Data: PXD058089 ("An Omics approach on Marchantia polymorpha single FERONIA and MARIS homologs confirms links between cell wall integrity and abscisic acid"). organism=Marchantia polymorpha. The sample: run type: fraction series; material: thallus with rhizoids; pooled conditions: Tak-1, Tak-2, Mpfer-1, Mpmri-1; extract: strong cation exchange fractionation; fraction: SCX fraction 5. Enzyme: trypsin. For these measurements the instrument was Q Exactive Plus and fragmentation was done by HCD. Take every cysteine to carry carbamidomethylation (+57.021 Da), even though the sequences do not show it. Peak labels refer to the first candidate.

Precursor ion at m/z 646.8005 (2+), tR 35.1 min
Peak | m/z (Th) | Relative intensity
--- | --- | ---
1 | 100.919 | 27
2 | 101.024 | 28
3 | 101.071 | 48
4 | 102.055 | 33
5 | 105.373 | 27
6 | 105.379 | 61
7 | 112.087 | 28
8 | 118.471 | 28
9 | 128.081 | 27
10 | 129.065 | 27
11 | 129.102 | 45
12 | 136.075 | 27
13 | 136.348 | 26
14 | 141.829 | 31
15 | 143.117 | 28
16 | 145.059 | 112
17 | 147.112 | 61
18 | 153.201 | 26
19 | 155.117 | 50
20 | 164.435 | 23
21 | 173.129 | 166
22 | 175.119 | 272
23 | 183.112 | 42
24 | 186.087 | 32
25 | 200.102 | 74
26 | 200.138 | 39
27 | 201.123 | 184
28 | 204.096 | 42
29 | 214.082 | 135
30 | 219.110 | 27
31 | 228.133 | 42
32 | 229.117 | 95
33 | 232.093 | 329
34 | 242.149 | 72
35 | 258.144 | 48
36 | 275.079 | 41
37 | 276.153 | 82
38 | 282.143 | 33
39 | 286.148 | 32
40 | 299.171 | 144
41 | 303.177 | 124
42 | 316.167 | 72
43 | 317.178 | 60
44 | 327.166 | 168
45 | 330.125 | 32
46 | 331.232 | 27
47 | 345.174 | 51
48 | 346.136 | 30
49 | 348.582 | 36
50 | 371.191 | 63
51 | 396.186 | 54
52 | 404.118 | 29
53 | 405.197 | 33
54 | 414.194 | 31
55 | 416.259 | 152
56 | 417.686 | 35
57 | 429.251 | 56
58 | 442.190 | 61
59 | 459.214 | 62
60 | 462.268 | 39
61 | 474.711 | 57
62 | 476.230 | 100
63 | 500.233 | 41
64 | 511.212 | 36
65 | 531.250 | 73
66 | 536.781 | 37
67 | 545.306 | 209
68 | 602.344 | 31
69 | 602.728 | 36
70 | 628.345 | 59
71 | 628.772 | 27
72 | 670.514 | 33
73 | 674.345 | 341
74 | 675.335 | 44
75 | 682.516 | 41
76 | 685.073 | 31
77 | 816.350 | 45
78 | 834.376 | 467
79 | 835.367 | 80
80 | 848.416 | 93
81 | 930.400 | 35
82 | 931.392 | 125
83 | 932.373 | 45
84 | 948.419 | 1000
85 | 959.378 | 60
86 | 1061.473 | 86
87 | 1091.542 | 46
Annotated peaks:
m/z 101.071: imm(Q)
m/z 102.055: imm(E)
m/z 112.087: imm(R-NH3)
m/z 145.059: b2
m/z 173.129: SI-CO internal
m/z 175.119: y1
m/z 183.112: SI-H2O internal
m/z 200.138: IN-CO internal
m/z 201.123: SI internal
m/z 204.096: a3
m/z 214.082: b3-H2O
m/z 228.133: IN internal
m/z 232.093: b3
m/z 242.149: LQ internal
m/z 258.144: GSI internal
m/z 275.079: NC internal
m/z 286.148: y2-NH3
m/z 303.177: y2
m/z 317.178: a4
m/z 327.166: b4-H2O
m/z 345.174: b4
m/z 371.191: ELQ internal
m/z 404.118: NCE internal
m/z 416.259: y3
m/z 417.686: y6(2+)
m/z 442.190: b5-NH3
m/z 459.214: b5
m/z 474.711: y7(2+)
m/z 500.233: EELQ internal
m/z 531.250: y8(2+)
m/z 545.306: y4
m/z 674.345: y5
m/z 834.376: y6
m/z 930.400: y7-H2O
m/z 931.392: y7-NH3
m/z 948.419: y7
Best hit: SGSINCEELQR (99%)
Calculated monoisotopic mass: 1291.5827 Da
Explained intensity: 67%
Bond coverage: 9 of 10
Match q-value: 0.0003
Measured neutral mass: 1291.586 Da